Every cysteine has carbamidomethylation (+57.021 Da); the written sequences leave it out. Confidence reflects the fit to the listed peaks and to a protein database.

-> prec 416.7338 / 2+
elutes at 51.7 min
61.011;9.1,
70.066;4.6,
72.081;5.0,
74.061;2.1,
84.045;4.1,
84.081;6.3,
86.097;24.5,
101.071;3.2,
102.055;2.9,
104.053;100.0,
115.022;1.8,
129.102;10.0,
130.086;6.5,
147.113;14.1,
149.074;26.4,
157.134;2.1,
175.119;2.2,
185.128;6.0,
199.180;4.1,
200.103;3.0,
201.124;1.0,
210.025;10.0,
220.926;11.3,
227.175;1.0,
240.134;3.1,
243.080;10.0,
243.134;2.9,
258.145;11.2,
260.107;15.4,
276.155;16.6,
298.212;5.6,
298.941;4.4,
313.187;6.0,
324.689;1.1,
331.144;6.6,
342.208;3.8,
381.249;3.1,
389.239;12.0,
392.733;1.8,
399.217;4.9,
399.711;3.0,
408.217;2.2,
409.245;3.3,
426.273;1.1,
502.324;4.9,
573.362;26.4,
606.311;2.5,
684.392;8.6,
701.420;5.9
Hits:
1) MQALIEK (prob. 0.99)
Modifications: none | Molecular formula: C36H65N9O11S | Calculated monoisotopic mass: 831.4524 Da | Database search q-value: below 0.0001 | Organism: Pseudomonas aeruginosa | Stretches of unproven order: none
Explained peaks: 147.113 y1+; 276.155 y2+; 389.239 y3+; 502.324 y4+; 573.362 y5+; 701.420 y6+; 260.107 b2+; 331.144 b3+; 129.102 y1-H2O+; 130.086 y1-NH3+; 258.145 y2-H2O+; 684.392 y6-NH3+; 342.208 y6-H2O++; 243.080 b2-NH3+; 408.217 prec-NH3++; 157.134 internal AL-CO; 185.128 internal AL; 199.180 internal LI-CO; 200.103 internal QA; 227.175 internal LI; 243.134 internal IE; 298.212 internal ALI; 313.187 internal QAL; 426.273 internal QALI; 84.045 immonium E-H2O; 84.081 immonium K-NH3; 86.097 immonium L/I; 101.071 immonium Q; 102.055 immonium E; 104.053 immonium M

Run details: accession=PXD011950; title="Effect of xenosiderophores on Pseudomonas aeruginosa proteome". Sample source (organism): Pseudomonas aeruginosa PAO1. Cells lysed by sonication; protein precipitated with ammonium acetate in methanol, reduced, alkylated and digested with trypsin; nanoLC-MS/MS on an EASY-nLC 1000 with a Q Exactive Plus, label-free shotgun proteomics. The sample: strain: PAO1; material: cell lysate; medium: iron-starvation medium. The peptides result from digestion with trypsin.